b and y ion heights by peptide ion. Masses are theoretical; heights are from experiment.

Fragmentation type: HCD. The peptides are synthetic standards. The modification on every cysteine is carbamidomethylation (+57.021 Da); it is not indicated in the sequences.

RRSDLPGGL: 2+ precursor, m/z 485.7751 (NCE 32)
132.10|11% (y1)
189.12|14% (y2)
246.14|6% (y3)
258.14|99% (b4(2+))
313.21|12% (b2)
314.68|19% (b5(2+))
343.20|100% (y4)
363.21|13% (b6(2+))
391.72|13% (b7(2+))
400.24|3% (b3)
420.23|17% (b8(2+))
456.28|62% (y5)
515.27|66% (b4)
628.35|15% (b5)
782.43|2% (b7)
814.44|2% (y8)
839.45|2% (b8)

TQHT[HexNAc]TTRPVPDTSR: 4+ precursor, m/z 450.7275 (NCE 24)
230.11|100% (b2)
288.14|32% (y5(2+))
363.20|52% (y3)
367.17|46% (b3)
478.23|9% (y4)
515.25|51% (b7(2+))
565.30|31% (y10(2+))
575.28|39% (y5)
613.31|9% (b9(2+))

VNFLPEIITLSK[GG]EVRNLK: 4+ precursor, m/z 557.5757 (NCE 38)
147.11|15% (y1)
214.12|46% (b2)
260.20|5% (y2)
315.21|3% (y5(2+))
361.19|59% (b3)
374.24|7% (y3)
472.28|3% (y11(3+))
474.27|27% (b4)
500.80|9% (y7(2+))
530.34|17% (y4)
544.31|52% (y8(2+))
571.32|5% (b5)
585.34|13% (y14(3+))
600.86|39% (y9(2+))
629.41|17% (y5)
651.38|100% (y10(2+))
700.37|14% (b6)
707.92|58% (y11(2+))
758.45|21% (y6)
764.46|20% (y12(2+))
813.45|10% (b7)
828.99|11% (y13(2+))
877.51|22% (y14(2+))
1000.59|10% (y7)
1087.62|40% (y8)
1200.71|10% (y9)
1301.75|10% (y10)
1414.84|3% (y11)

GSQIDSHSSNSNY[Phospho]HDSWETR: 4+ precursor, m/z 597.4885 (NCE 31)
145.06|19% (b2)
175.12|3% (y1)
273.12|7% (b3)
276.17|27% (y2)
405.21|8% (y3)
465.71|12% (y7(2+))
587.22|7% (y8(2+))
591.29|6% (y4)
600.56|31% (y14(3+))
629.57|44% (y15(3+))
644.24|8% (y9(2+))
667.92|67% (y16(3+))
678.32|19% (y5)
687.76|16% (y10(2+))
705.61|100% (y17(3+))
744.78|12% (y11(2+))
748.30|4% (y18(3+))
788.30|16% (y12(2+))
793.35|26% (y6)
831.81|53% (y13(2+))
900.34|8% (y14(2+))
930.41|13% (y7)
943.86|10% (y15(2+))
1001.37|11% (y16(2+))

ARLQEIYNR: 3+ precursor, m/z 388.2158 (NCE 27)
175.12|8% (y1)
226.62|3% (y3(2+))
228.15|8% (b2)
235.15|7% (b4(2+))
283.16|1% (y4(2+))
289.16|17% (y2)
299.67|4% (b5(2+))
341.23|8% (b3)
452.23|100% (y3)
469.29|23% (b4)
565.31|20% (y4)
598.33|65% (b5)
694.35|9% (y5)
711.41|5% (b6)

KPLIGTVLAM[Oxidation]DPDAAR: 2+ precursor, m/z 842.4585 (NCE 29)
175.12|10% (y1)
226.15|12% (b2)
246.16|1% (y2)
317.19|24% (y3)
339.24|19% (b3)
452.32|25% (b4)
509.34|7% (b5)
529.27|100% (y5)
610.39|8% (b6)
644.30|6% (y6)
673.34|1% (y13(2+))
709.46|14% (b7)
778.41|16% (y15(2+))
791.34|7% (y7)
822.54|11% (b8)
862.37|15% (y8)
893.58|5% (b9)
975.46|20% (y9)
1074.52|10% (y10)
1155.64|21% (b11)
1175.57|9% (y11)
1232.59|38% (y12)
1345.68|17% (y13)
1367.72|2% (b13)
1458.76|9% (y14)
1555.81|6% (y15)

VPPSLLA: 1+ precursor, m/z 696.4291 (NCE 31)
197.13|16% (b2)
294.18|2% (b3)
316.22|6% (y3)
381.21|8% (b4)
494.30|15% (b5)
500.31|100% (y5)
607.38|13% (b6)